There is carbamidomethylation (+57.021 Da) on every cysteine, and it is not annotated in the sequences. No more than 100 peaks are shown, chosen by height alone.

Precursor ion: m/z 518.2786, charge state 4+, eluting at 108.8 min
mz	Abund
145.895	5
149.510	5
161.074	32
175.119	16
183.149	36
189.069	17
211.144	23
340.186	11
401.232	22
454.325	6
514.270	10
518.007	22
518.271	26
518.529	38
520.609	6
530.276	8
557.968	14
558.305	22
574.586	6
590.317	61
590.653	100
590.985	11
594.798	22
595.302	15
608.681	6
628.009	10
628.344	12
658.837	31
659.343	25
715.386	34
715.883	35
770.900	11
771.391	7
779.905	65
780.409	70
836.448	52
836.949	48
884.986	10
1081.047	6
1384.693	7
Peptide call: GMLPLEIKEEELREVER
Confidence in the match: 99%
PTMs: none
Elemental formula: C89H152N24O30S
Calculated monoisotopic mass: 2069.0827 Da
Share of listed intensity explained: 85%
Cleavages seen: 10 of 16
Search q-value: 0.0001
Residues whose order the peaks leave open: G1-M2, L12-E16
Peak identities: y14^3 isotope = 590.65; y12^2 isotope = 780.41; y12^2 = 779.91; y14^3 = 590.32; y13^2 = 836.45; y13^2 isotope = 836.95; LP-CO internal = 183.15; y11^2 isotope = 715.88; y11^2 = 715.39; a2 = 161.07; y10^2 = 658.84; y10^2 isotope = 659.34; LP internal = 211.14; y13^3 isotope = 558.31; y9^2 = 594.80; y6^2 = 401.23; b2 = 189.07; y1 = 175.12; y9^2 isotope = 595.30; y13^3 = 557.97; y15^3 isotope = 628.34; y14^3 2nd isotope = 590.99; y12-H2O^2 = 770.90; PLE internal = 340.19; y15^3 = 628.01; y14^2 = 884.99; y8^2 = 530.28; y12-NH3^2 = 771.39

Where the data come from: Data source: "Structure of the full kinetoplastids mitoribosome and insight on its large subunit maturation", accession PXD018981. The study covers Leishmania tarentolae and Trypanosoma cruzi cruzi. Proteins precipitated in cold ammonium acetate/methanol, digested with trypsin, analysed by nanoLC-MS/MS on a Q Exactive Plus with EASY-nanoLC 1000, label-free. Protease used: trypsin.